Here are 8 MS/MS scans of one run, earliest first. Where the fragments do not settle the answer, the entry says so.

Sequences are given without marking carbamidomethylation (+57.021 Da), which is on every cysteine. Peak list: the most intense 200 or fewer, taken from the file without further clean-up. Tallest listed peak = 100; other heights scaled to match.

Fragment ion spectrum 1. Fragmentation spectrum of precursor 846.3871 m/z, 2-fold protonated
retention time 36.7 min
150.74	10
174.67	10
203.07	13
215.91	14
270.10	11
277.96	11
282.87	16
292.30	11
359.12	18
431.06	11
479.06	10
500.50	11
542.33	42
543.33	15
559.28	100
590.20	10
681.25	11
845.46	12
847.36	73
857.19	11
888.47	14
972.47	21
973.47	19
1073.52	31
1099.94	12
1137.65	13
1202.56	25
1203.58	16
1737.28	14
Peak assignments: 203.07: b2 | 359.12: b4-H2O | 542.33: y6 | 543.33: y6 13C | 972.47: y10 | 973.47: y10 13C | 1073.52: y11 | 1202.56: y12
Proposed sequence: SDSSLETSDNNPGGALK (90%)
Modified residues: none | Formula: C67H110N20O31 | Calculated mass: 1690.7646 Da | Share of listed intensity explained: 32% | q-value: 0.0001 | Species: Sparus aurata | Measured neutral mass: 1690.760 Da

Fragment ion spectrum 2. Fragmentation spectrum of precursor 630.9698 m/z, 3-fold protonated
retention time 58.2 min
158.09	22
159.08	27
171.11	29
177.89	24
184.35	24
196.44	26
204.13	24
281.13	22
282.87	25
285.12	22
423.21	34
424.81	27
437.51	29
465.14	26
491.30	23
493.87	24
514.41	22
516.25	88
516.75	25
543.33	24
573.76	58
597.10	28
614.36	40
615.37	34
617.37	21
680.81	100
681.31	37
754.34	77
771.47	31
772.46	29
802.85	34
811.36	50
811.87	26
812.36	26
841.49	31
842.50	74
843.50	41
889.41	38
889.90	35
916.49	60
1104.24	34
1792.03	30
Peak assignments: 158.09: y1-NH3 | 171.11: b2 | 423.21: y8++ | 516.25: y10++ | 516.75: y10++ 13C | 573.76: y11++ | 680.81: y13++ | 681.31: y13++ 13C | 754.34: y14++ | 802.85: y15-NH3++ | 811.36: y15++ | 811.87: y15++ 13C | 812.36: y15++ 13C2 | 889.41: y17++ | 889.90: y17++ 13C
Proposed sequence: LGVNFVDDGEDRSSPAGR (90%)
Modified residues: none | Formula: C78H123N25O30 | Calculated mass: 1889.8868 Da | Share of listed intensity explained: 45% | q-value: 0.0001 | Species: Sparus aurata | Measured neutral mass: 1889.888 Da

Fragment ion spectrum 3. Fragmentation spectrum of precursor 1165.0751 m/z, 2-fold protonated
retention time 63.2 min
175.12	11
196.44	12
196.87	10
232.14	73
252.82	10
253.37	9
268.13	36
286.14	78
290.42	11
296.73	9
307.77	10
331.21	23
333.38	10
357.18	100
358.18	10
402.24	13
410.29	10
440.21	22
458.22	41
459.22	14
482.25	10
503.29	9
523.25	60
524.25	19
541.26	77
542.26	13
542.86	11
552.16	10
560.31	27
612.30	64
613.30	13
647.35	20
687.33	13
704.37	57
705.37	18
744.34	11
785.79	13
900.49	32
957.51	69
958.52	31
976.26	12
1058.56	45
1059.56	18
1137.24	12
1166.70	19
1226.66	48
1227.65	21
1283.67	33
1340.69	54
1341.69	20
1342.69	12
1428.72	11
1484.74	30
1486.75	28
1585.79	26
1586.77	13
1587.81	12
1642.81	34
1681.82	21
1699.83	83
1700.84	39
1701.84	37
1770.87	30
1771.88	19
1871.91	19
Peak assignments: 175.12: y1 | 232.14: y2 | 268.13: b3-H2O | 286.14: b3 | 331.21: y3 | 357.18: b4 | 358.18: b4 13C | 402.24: y4 | 440.21: b5-H2O | 458.22: b5 | 459.22: b5 13C | 503.29: y5 | 541.26: b6-H2O | 542.26: b6-H2O 13C | 560.31: y6 | 612.30: b7-H2O | 613.30: b7-H2O 13C | 647.35: y7 | 687.33: b8 | 704.37: y8 | 705.37: y8 13C | 900.49: y10 | 957.51: y11 | 958.52: y11 13C | 1058.56: y12 | 1059.56: y12 13C | 1226.66: y14 | 1227.65: y14 13C | 1283.67: y15 | 1340.69: y16 | 1341.69: y16 13C | 1342.69: y16 13C2 | 1484.74: y18 | 1585.79: y19 | 1642.81: y20 | 1681.82: y21-H2O | 1699.83: y21 | 1700.84: y21 13C | 1701.84: y21 13C2 | 1770.87: y22 | 1771.88: y22 13C | 1871.91: y23
Proposed sequence: [+42.0106]-ATAATTAGGTGSGGPATGPVGSGTAVGR (99%)
Modified residues: acetylation on the N-terminus | Formula: C94H157N31O38 | Calculated mass: 2328.1306 Da | Share of listed intensity explained: 81% | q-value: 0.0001 | Species: Sparus aurata | Measured neutral mass: 2328.136 Da

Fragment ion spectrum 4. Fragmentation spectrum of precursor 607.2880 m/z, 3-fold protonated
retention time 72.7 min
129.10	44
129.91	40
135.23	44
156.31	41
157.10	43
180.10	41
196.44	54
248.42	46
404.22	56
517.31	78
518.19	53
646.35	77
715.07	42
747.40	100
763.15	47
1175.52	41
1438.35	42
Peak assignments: 157.10: a2 | 404.22: y3 | 517.31: y4 | 518.19: b5 | 646.35: y5 | 747.40: y6
Proposed sequence: SPSMDLNQEATELQTR (90%)
Modified residues: none | Formula: C73H122N22O30S | Calculated mass: 1818.8418 Da | Share of listed intensity explained: 46% | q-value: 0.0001 | Species: Sparus aurata | Measured neutral mass: 1818.842 Da

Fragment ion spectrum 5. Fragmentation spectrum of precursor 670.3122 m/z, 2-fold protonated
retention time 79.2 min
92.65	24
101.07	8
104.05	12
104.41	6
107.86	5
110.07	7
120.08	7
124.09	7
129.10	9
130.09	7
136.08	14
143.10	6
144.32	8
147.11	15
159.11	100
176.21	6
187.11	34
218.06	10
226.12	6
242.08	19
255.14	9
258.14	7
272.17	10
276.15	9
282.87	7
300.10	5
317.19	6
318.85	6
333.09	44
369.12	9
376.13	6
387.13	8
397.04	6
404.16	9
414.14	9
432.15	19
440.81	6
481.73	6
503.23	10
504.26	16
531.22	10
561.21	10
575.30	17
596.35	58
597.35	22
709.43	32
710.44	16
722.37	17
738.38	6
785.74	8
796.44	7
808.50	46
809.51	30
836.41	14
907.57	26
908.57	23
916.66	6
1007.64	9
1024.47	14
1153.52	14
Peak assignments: 104.05: imm(M) | 120.08: imm(F) | 129.10: y1-H2O | 130.09: y1-NH3 | 147.11: y1 | 159.11: a2 | 187.11: b2 | 258.14: y2-H2O | 276.15: y2 | 432.15: internal EGMN | 504.26: y4 | 575.30: y5 | 722.37: y6 | 836.41: y7 | 1024.47: y9 | 1153.52: y10
Proposed sequence: SVEGMNFADIEK (99%)
Modified residues: none | Formula: C57H90N14O21S | Calculated mass: 1338.6126 Da | Share of listed intensity explained: 34% | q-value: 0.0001 | Species: Sparus aurata | Measured neutral mass: 1338.610 Da

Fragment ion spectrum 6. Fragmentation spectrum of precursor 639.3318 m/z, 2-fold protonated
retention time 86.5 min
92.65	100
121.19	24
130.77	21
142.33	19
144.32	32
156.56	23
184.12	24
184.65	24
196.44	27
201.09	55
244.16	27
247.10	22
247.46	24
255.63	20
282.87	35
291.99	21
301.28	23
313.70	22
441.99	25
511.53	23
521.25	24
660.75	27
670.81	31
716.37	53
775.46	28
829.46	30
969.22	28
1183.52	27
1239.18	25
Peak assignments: 201.09: b2 | 244.16: y2 | 716.37: y7 | 829.46: y8
Proposed sequence: AETFIGGMNLPK (90%)
Modified residues: none | Formula: C57H92N14O17S | Calculated mass: 1276.6486 Da | Share of listed intensity explained: 19% | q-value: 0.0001 | Species: Sparus aurata | Measured neutral mass: 1276.649 Da

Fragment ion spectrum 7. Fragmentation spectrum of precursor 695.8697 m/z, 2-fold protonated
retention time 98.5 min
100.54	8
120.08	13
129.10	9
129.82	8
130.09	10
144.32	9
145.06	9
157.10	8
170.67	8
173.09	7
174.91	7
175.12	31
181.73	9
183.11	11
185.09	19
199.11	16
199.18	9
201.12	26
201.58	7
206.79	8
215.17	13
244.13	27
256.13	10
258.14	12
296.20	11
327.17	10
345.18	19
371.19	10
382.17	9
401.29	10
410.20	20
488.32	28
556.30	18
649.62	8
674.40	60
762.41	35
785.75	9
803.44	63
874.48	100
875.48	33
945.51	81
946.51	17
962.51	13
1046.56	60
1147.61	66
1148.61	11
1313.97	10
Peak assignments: 129.10: internal GV-CO | 145.06: b2 | 157.10: internal GV | 173.09: internal TA | 175.12: y1 | 183.11: internal VT-H2O | 201.12: internal VT | 244.13: b3 | 258.14: internal GVT | 327.17: b4-H2O | 345.18: b4 | 401.29: y3 | 488.32: y4 | 674.40: y5 | 803.44: y6 | 874.48: y7 | 875.48: y7 13C | 945.51: y8 | 946.51: y8 13C | 1046.56: y9 | 1147.61: y10 | 1148.61: y10 13C
Proposed sequence: SGVTTAAEWSLLR (99%)
Modified residues: none | Formula: C61H99N17O20 | Calculated mass: 1389.7252 Da | Share of listed intensity explained: 70% | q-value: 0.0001 | Species: Sparus aurata | Measured neutral mass: 1389.725 Da

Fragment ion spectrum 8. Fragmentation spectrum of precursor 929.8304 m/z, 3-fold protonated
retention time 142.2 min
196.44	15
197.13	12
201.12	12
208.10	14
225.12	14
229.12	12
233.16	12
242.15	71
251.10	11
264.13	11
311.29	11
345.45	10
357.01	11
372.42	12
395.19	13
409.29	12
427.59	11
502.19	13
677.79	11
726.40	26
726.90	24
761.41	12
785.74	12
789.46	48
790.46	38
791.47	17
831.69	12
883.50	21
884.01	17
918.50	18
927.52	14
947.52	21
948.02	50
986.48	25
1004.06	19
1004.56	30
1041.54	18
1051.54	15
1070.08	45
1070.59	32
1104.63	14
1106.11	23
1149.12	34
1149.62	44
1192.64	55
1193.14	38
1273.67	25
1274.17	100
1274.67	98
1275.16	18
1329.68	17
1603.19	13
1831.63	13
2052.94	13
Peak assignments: 225.12: b2-NH3 | 242.15: b2 | 726.40: y13++ | 726.90: y13++ 13C | 927.52: y8 | 947.52: y17++ | 1004.06: y18++ | 1004.56: y18++ 13C | 1273.67: y23++
Proposed sequence: IQYSSAMLESLLPGVRDLSLQPVDR (60%); else another sequence or form (40%)
Measured neutral mass: 2786.469 Da

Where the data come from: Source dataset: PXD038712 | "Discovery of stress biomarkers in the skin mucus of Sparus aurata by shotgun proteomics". Species sampled: Sparus aurata. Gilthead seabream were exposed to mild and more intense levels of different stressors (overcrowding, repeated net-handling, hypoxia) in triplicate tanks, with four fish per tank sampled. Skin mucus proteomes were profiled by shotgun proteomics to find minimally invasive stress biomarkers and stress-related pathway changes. Recorded for this sample: material: skin mucus; treatment: hypoxia. The digestion used trypsin. The spectra were recorded on Q Exactive.